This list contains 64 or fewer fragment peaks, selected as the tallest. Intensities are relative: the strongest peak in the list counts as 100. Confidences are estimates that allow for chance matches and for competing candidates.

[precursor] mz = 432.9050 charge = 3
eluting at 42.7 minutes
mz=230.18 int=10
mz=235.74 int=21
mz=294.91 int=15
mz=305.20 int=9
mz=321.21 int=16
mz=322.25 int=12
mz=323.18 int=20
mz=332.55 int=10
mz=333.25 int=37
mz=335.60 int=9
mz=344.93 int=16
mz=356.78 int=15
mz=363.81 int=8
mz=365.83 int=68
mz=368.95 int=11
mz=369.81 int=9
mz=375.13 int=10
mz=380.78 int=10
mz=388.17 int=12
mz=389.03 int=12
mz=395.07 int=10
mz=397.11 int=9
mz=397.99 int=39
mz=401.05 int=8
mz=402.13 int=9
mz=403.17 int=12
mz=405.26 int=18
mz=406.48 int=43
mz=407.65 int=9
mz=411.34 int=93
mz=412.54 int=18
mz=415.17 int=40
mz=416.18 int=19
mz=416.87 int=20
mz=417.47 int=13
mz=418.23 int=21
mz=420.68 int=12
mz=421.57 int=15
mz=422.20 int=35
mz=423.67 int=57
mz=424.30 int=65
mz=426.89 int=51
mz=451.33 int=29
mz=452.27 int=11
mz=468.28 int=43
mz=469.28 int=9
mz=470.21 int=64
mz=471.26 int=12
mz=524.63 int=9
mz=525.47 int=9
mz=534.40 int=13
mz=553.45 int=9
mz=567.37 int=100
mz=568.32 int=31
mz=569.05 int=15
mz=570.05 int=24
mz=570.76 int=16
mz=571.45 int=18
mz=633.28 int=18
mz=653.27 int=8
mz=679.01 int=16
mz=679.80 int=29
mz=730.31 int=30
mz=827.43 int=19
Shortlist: {"(+304.21)-YVPYHSAR": "98%"}
PTMs: a TMTpro tag on the N-terminus
Molecular formula: C54[13C]7H90N14[15N]2O15
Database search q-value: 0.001
Source protein: Protein FAM135A (FAM135A, Q9P2D6)
Marked peaks: {"b2": 567.37, "y6++": 365.83, "y4": 470.21, "parent-H2O+++": 426.89, "b1": 468.28, "y7++": 415.17, "y3": 333.25, "b2 iso1": 568.32, "y6": 730.31, "y4++": 235.74, "b4": 827.43, "y5": 633.28, "y4 iso1": 471.26, "b1 iso1": 469.28}

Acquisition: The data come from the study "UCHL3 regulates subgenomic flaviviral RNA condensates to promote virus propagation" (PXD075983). This one is from Homo sapiens. The study asks which host proteins associate with Zika virus subgenomic flaviviral RNA (sfRNA) during infection. HEK293 cells expressing a BoxB-tagged sfRNA or a control RNA motif together with the BASU biotin ligase were infected with Zika virus or mock-infected, and biotinylated proteins were captured on streptavidin and quantified by isobaric-labelled LC-MS/MS. Sample details: strain: HEK293; material: streptavidin pulldown of cell lysate; extract: biotinylated proteins (BASU proximity labelling, streptavidin enrichment); mixed conditions: ZIKV sfRNA-BoxB or control RNA motif, Zika virus or mock infection. For digestion, trypsin was used. The measurements used Q Exactive HF as the mass spectrometer and CID for fragmentation. Fragment masses are of low resolution, good to about 0.5 m/z.